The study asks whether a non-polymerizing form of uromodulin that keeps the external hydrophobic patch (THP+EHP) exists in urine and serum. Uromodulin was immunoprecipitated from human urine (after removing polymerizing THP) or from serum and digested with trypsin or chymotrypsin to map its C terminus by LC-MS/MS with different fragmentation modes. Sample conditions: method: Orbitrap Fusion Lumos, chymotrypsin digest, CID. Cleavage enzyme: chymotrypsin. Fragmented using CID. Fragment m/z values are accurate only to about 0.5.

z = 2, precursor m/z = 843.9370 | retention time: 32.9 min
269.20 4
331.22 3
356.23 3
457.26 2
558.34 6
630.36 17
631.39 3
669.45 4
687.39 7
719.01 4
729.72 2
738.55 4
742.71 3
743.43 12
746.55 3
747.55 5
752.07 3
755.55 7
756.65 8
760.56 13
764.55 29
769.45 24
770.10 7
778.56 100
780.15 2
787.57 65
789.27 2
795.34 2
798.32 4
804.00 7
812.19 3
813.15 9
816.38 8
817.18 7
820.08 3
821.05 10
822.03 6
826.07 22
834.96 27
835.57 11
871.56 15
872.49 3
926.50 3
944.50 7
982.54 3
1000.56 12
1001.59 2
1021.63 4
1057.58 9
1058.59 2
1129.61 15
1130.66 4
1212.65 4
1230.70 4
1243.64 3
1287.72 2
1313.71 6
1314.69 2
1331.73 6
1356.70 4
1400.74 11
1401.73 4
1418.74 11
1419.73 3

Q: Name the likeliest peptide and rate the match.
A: SSRIGEIKEETTSHL [very strong, 99%]

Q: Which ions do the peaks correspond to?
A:
m/z 269.20: y2
m/z 331.22: b3
m/z 356.23: y3
m/z 457.26: y4
m/z 558.34: y5
m/z 630.36: b6
m/z 631.39: b6 13C
m/z 687.39: y6
m/z 743.43: b7
m/z 769.45: b14-H2O²⁺
m/z 778.56: b14²⁺
m/z 798.32: y7-H2O
m/z 816.38: y7
m/z 834.96: precursor-H2O²⁺
m/z 871.56: b8
m/z 872.49: b8 13C
m/z 926.50: y8-H2O
m/z 944.50: y8
m/z 982.54: b9-H2O
m/z 1000.56: b9
m/z 1001.59: b9 13C
m/z 1057.58: y9
m/z 1058.59: y9 13C
m/z 1129.61: b10
m/z 1130.66: b10 13C
m/z 1212.65: b11-H2O
m/z 1230.70: b11
m/z 1243.64: y11
m/z 1313.71: b12-H2O
m/z 1331.73: b12
m/z 1356.70: y12
m/z 1400.74: b13-H2O
m/z 1418.74: b13
m/z 1419.73: b13 13C

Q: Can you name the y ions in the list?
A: y2, y3, y4, y5, y6, y7, y8, y9, y11 and y12.

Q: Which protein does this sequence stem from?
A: Isoform LMW of Kininogen-1 (KNG1, P01042-2), residues 390 to 404 (other genes whose proteins hold it: 1).

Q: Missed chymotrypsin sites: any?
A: No site was missed.

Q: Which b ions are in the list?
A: b3, b6, b7, b8, b9, b10, b11, b12, b13 and b14.